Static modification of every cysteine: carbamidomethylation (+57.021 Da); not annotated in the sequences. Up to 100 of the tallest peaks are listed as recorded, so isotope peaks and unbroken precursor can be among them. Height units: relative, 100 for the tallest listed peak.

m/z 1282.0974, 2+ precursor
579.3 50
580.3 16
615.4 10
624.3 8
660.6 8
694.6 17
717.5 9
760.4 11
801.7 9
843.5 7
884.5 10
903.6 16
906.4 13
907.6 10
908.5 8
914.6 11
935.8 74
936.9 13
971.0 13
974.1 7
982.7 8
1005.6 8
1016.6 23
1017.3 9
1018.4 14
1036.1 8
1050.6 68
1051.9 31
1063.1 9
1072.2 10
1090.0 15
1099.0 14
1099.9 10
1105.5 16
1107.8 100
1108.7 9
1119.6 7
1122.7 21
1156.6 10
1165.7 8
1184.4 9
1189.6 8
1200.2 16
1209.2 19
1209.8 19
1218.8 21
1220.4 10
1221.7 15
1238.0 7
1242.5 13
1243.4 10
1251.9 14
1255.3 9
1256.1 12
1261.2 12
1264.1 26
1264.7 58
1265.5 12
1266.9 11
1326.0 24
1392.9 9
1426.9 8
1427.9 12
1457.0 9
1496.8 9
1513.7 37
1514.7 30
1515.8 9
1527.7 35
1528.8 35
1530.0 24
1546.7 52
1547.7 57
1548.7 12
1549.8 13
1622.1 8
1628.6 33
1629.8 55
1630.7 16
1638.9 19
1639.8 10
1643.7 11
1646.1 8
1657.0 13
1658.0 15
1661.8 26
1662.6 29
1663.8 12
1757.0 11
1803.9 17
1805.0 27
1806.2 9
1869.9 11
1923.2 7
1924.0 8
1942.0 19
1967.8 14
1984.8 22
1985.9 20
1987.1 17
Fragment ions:
mz,ion
579.3,y4+
694.6,y5+
1050.6,y8+
1165.7,y9+
1426.9,y11+
1527.7,y12+
1657.0,y13+
1803.9,y14+
971.0,y15++
1072.2,y17++
1107.8,y18++
760.4,b7+
1513.7,b13+
1628.6,b14+
1869.9,b16+
1984.8,b17+
1018.4,b9-H2O+
1119.6,b10-H2O+
1967.8,b17-NH3+
935.8,y7+ or b16++
580.3,y4+ M+1
1514.7,b13+ M+1
1528.8,y12+ M+1
1658.0,y13+ M+1
1985.9,b17+ M+1
Suggested sequence: AYDATTHFETTCDDIKDIYKR, confident
Molecular formula: C111H167N29O39S
Calculated mass: 2562.1697 Da
Error: +4.1 ppm
Cleavages seen: 12 of 20
Source protein: Rab GDP dissociation inhibitor beta (Gdi2, Q61598)

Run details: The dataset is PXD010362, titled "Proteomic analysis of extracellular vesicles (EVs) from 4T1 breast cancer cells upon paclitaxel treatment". Organism(s): Mus musculus. Spectra from LTQ Orbitrap Elite. MS2 resolution: low (0.5 m/z tolerance).